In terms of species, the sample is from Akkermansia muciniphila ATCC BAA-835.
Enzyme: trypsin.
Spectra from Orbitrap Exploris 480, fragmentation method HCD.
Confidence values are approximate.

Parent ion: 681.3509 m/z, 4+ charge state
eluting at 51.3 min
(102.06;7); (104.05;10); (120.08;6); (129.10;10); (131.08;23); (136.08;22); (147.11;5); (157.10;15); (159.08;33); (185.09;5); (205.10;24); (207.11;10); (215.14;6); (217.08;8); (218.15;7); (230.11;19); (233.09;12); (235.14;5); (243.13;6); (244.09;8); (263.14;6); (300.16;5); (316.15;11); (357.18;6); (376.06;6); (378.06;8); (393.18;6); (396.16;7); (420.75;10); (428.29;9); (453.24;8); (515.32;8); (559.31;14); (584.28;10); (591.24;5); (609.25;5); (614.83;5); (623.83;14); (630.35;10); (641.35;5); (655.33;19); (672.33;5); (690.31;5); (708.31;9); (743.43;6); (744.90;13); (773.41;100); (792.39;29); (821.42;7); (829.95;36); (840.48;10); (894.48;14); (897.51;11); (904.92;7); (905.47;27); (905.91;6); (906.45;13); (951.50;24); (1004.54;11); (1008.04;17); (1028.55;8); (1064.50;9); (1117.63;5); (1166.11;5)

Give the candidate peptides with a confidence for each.
SAAYSEVLNEIGELELVLHAHNSAR (confidence 0.99)

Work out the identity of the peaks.
102.06 -> immonium E, 131.08 -> a2, 136.08 -> immonium Y, 159.08 -> b2, 215.14 -> int EI-CO, 217.08 -> int SE, 230.11 -> b3, 243.13 -> int EI, 244.09 -> int NE, 300.16 -> int EIG, 316.15 -> int SEV, 357.18 -> int LNE, 393.18 -> b4, 453.24 -> y8 2+, 559.31 -> y10 2+, 584.28 -> y5, 591.24 -> b6-H2O, 609.25 -> b6, 614.83 -> y11-H2O 2+, 623.83 -> y11 2+, 655.33 -> y6, 690.31 -> b7-H2O, 708.31 -> b7, 744.90 -> y13 2+, 773.41 -> y14 2+, 792.39 -> y7, 821.42 -> y15-NH3 2+, 829.95 -> y15 2+, 894.48 -> y16 2+, 905.47 -> y8, 951.50 -> y17 2+, 1004.54 -> y9, 1008.04 -> y18 2+, 1064.50 -> b10, 1117.63 -> y10

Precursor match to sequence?
Using the theoretical m/z of 681.3503, one obtains an error of +0.8 ppm.

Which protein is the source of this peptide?
ABC transporter related (Amuc_1027, B2UQW8), residues 114 to 138.

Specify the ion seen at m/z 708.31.
It is b7 at m/z 708.31: the first 7 residues (SAAYSEV), charge 1+.